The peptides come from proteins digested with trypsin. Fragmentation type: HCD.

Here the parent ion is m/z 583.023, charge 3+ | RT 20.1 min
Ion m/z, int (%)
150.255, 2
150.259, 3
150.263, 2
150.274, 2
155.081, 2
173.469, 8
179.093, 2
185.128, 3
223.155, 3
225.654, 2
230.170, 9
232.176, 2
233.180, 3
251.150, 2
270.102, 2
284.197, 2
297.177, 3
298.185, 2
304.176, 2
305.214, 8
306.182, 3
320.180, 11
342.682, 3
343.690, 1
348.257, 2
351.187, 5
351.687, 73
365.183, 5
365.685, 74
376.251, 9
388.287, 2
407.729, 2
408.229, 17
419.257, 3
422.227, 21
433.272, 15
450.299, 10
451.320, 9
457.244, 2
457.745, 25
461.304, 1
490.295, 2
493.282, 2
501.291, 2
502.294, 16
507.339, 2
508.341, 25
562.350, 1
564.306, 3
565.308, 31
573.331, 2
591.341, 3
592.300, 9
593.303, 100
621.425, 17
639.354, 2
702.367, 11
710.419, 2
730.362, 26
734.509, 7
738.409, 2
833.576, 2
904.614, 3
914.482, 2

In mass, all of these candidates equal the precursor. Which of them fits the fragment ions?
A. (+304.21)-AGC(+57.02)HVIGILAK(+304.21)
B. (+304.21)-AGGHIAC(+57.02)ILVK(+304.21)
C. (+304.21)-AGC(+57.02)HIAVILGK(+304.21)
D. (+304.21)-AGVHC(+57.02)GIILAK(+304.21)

C, peptide (+304.21)-AGC(+57.02)HIAVILGK(+304.21).

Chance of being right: 99%
Peak identities:
- 451.320: y1
- 508.341: y2
- 621.425: y3
- 734.509: y4
- 833.576: y5
- 904.614: y6
- 376.251: b1
- 433.272: b2
- 593.303: b3
- 730.362: b4
- 365.685: b4(2+)
- 422.227: b5(2+)
- 914.482: b6
- 457.745: b6(2+)
- 348.257: a1
- 565.308: a3
- 702.367: a4
- 185.128: internal-IA
- 223.155: internal-HI-28
- 251.150: internal-HI
- 284.197: internal-IAV
- 305.214: intact tag